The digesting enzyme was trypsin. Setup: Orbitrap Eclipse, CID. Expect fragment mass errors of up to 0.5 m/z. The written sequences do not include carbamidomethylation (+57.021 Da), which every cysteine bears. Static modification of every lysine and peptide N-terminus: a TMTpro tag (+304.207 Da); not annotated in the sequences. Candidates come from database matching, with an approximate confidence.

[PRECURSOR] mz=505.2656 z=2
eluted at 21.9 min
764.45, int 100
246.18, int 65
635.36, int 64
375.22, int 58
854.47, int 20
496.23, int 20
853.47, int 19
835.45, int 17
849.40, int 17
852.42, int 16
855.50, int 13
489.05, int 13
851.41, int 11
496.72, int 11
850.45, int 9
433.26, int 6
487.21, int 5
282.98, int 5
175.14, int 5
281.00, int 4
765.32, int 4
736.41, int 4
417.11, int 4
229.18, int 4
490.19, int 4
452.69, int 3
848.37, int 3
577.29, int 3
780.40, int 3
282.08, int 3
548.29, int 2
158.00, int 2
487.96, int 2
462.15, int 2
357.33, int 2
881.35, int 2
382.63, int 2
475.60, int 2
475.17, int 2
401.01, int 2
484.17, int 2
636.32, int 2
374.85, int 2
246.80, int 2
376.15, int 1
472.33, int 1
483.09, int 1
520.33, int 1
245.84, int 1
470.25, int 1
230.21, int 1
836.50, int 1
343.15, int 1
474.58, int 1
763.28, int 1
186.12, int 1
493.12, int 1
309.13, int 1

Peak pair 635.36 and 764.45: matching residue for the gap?
The gap amounts to 129.09; the matching residue is glutamate (E) at residue mass 129.04.

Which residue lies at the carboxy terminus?
R, arginine.

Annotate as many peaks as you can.
175.14 (y1), 246.18 (y2), 375.22 (y3), 635.36 (b4), 764.45 (b5), 835.45 (b6), 229.18 (y2-NH3), 357.33 (y3-H2O), 736.41 (a5), 496.23 (precursor-H2O++), 376.15 (y3 isotope), 636.32 (b4 isotope), 765.32 (b5 isotope), 836.50 (b6 isotope)

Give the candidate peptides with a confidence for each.
ASGDEAR
P(correct): 85%
Close rivals: GTGDEAR 10%
More than one sequence is compatible with the scan.